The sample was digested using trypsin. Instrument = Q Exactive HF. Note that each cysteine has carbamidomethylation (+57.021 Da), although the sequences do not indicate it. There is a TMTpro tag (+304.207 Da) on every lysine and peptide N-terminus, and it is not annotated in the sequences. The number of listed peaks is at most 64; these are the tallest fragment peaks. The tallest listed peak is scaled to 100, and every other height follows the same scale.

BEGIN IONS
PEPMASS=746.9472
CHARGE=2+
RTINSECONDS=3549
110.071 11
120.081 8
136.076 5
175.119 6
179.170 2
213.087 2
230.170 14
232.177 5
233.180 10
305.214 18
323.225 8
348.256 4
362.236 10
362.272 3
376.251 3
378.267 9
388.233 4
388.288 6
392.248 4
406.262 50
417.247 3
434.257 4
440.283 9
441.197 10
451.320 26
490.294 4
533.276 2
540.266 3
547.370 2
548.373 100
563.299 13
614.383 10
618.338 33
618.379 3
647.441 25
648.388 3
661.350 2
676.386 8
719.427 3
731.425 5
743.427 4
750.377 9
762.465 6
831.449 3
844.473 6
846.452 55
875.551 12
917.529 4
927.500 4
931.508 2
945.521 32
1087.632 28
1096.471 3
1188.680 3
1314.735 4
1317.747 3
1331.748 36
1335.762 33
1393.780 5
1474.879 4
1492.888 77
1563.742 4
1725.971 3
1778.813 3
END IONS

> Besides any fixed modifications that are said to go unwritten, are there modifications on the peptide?
No.

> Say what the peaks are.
[(451.32, "y1"), (548.37, "y2"), (647.44, "y3"), (762.47, "y4"), (875.55, "y5"), (1087.63, "y7"), (406.26, "b1"), (618.34, "b3"), (731.43, "b4"), (846.45, "b5"), (945.52, "b6"), (378.27, "a1"), (917.53, "a6"), (1492.89, "p"), (213.09, "int(PD)"), (441.20, "int(PDLD)"), (540.27, "int(PDLDV)"), (305.21, "cleaved tag")]

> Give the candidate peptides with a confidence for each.
* TPDLDVPK, 99%

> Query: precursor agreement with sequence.
Theoretical m/z = 746.9470, thus error = +0.3 ppm.

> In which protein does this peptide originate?
WD repeat-containing protein 44 (Wdr44, Q9R037), residues 263 to 270.